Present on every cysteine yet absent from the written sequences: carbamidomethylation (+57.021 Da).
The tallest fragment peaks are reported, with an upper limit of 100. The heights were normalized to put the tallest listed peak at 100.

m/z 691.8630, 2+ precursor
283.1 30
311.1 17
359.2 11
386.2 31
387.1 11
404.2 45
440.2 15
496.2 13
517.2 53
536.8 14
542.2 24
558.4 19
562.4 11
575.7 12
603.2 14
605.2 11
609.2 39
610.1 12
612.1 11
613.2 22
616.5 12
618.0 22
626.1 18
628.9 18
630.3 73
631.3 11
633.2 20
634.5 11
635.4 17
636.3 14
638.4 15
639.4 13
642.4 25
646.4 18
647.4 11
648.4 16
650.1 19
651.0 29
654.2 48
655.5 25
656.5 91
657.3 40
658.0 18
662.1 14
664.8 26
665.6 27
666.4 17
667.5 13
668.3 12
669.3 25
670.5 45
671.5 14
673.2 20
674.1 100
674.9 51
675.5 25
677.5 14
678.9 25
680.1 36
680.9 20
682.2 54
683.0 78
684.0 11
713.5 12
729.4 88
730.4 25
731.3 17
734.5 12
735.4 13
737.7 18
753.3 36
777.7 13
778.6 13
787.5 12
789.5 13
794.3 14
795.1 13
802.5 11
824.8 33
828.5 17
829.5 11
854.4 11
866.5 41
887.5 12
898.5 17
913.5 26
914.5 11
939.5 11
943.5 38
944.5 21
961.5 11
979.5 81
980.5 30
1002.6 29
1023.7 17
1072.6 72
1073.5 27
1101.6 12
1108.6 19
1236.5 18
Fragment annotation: 729.4: y6, 979.5: b8, 683.0: precursor-18(2+), 630.3: y5, 1072.6: y9, 517.2: y4, 654.2: b5, 404.2: y3, 866.5: b7, 943.5: y8, 753.3: b6, 386.2: y3-18, 283.1: a2, 980.5: b8 iso1, 1073.5: y9 iso1, 730.4: y6 iso1, 944.5: y8 iso1, 1108.6: b9, 1236.5: b10, 311.1: b2, 828.5: y7, 440.2: b3, 536.8: y9(2+), 387.1: y3-18 iso1, 631.3: y5 iso1, 829.5: y7 iso1
Proposed peptide: YFEDVVLLEQK
Estimated confidence: 99%
Competing matches: n/a
Modified residues: none
Chemical formula: C65H99N13O20
Calculated monoisotopic mass: 1381.7129 Da
Cleavages seen: 9 of 10
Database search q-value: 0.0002

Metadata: The digestion used trypsin. Frag. method: CID. The fragment scans are low resolution (about ±0.5 m/z).